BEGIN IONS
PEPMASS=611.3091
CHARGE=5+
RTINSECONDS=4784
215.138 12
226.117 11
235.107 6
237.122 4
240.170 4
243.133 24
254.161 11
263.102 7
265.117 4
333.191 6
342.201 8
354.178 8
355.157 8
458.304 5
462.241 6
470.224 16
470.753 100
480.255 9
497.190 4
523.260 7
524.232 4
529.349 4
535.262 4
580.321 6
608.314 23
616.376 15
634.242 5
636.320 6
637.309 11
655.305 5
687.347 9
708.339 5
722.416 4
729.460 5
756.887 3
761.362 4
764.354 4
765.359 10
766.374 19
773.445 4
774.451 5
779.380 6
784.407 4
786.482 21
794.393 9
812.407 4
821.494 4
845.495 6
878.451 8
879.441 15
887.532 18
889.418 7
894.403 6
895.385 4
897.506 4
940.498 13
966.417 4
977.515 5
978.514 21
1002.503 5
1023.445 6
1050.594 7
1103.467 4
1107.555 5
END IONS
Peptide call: MPQQSVLLLHACAHNPTGVDPRPEQWK
Match confidence: weak, 60%
Ions assigned:
- y2, 333.191
- y5, 687.347
- y7, 940.498
- y7++, 470.753
- b7, 784.407
- y7-NH3++, 462.241
- internal PQQ, 354.178
- internal PTGVD, 470.224
- internal PRPE, 480.255
- internal PRPEQ, 608.314
- internal PRPEQW, 794.393

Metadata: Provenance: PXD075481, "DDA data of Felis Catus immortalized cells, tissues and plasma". The sample derives from Felis catus. The sample: material: brain tissue; health: healthy. The digestion used trypsin. Mass spectrometer Q Exactive HF, fragmentation HCD.